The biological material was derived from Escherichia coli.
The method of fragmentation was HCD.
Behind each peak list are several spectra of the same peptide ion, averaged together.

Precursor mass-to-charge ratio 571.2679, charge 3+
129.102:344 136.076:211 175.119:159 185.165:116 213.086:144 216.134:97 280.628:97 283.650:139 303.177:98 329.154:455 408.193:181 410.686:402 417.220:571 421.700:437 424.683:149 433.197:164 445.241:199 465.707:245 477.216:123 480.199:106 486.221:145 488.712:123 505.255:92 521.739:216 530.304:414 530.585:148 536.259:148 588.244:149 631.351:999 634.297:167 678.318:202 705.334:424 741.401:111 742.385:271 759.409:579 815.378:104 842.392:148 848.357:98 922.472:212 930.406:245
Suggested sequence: SKEM(+57.02)C(+57.02)PYQTLNQR, leaning, 80%; (+57.02)-SKEMC(+57.02)PYQTLNQR, doubtful, 10%; SKE(+57.02)MC(+57.02)PYQTLNQR, doubtful, 5%
Localization is not certain.
Protein match: Ribosome modulation factor (rmf, P0AFW2)
Fragment assignments, assuming the first:
  631.351 y5
  759.409 y6
  417.220 y3
  530.304 y4
  742.385 y6-NH3
  922.472 y7
  136.076 Imm-Y
  175.119 y1
  741.401 y6-H2O
  303.177 y2
  216.134 b2